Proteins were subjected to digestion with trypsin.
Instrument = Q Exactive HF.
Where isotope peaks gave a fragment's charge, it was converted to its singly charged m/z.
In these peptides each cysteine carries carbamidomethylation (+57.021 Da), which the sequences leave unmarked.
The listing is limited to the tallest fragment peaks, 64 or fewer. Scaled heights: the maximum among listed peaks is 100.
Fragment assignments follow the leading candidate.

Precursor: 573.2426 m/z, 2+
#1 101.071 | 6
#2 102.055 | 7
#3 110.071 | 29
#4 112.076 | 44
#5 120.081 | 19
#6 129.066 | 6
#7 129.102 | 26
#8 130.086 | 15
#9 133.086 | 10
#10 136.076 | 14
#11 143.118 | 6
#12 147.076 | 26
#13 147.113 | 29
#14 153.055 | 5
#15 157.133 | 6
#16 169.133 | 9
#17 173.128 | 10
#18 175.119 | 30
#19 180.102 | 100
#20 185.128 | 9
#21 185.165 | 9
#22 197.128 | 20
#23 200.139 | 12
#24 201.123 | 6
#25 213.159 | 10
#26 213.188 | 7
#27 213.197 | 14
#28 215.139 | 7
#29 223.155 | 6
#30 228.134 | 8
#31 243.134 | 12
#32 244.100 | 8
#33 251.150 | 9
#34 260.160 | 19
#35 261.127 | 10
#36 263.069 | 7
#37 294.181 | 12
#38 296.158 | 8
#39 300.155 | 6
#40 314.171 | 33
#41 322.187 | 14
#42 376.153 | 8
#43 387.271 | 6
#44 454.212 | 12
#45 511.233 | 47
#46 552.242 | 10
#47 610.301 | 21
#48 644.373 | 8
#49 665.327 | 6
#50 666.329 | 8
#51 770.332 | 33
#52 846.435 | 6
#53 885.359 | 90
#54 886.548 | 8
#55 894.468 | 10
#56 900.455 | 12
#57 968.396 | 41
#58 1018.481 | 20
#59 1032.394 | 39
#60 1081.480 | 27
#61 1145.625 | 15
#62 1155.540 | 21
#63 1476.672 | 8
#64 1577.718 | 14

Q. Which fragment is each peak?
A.
y1+: 147.113
y2+: 294.181
y3+: 454.212
y4+: 511.233
y5+: 610.301
y6+: 770.332
y7+: 885.359
y8+: 1032.394
b2+: 261.127
b3+: 376.153
y1-H2O+: 129.102
y1-NH3+: 130.086
y8-CH4SO+: 968.396
b2-CH4SO+: 197.128
imm F: 120.081

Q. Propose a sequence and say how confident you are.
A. IM[+15.9949]DCVGCFK, almost certain